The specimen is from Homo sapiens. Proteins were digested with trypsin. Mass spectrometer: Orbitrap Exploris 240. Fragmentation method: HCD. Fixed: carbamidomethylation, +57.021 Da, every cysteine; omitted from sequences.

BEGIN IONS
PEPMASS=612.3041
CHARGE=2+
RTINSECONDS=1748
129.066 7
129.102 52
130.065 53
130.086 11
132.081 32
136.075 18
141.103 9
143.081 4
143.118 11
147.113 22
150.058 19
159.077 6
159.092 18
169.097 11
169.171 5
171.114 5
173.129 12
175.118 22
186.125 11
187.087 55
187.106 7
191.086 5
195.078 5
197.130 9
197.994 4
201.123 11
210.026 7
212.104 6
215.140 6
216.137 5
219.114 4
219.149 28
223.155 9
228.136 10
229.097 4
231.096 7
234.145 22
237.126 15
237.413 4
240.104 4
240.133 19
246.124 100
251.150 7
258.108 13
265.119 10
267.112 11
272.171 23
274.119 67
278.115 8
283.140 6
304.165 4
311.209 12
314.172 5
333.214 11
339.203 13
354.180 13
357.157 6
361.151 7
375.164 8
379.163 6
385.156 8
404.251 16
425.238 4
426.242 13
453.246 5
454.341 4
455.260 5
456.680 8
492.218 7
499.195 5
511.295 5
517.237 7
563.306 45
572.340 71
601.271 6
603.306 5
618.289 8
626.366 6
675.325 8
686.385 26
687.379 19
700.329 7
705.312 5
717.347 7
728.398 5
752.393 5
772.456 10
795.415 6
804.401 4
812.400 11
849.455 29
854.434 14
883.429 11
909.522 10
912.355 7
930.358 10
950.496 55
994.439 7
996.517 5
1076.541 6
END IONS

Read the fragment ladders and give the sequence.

A neutral mass of 1222.594 Da follows from the precursor at m/z 612.3041 with charge 2+.

y series, reading in from the C-terminus, initial value water plus a proton (19.018):
y1 147.113: +128.095 = K
y2 234.145: +87.032 = S
y3 333.214: +99.069 = V
y4 404.251: +71.037 = A
y6 572.340: +168.089 = perhaps A + P (order unknown)
y7 686.385: +114.045 = N
y8 849.455: +163.070 = Y
y9 950.496: +101.041 = T
From: last y ion; to: whole peptide (MH+); difference: 273.10 = perhaps C(+57.02) + L/I, or S + W (order unknown)

b series, reading in from the N-terminus, initial value a proton (1.007):
b2 274.119: +273.112 = perhaps C(+57.02) + L/I, or S + W (order unknown)
b3 375.164: +101.045 = T

These singly charged ions give only part of the sequence: [273.112 Da]TYN[168.089 Da]AVSK.

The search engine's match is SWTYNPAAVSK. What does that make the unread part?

273.112: SW, 273.111 by calculation
168.089: PA, 168.090 by calculation
Whole peptide: calculated 1222.598 Da, measured 1222.594.

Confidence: very high
Annotation:
a2: 246.12
y6: 572.34
b2: 274.12
y9: 950.50
y1-H2O: 129.10
y8: 849.46
y7: 686.39
y2: 234.15
y1: 147.11
int PAA: 240.13
imm Y: 136.08
imm W: 159.09
y4: 404.25
int PAAV: 339.20
int NPAA: 354.18
y3: 333.21
y1-NH3: 130.09
b3: 375.16
int TYN-H2O: 361.15
int NPA: 283.14
b3-H2O: 357.16
int TYN: 379.16
precursor-H2O^2+: 603.31
y2-H2O: 216.14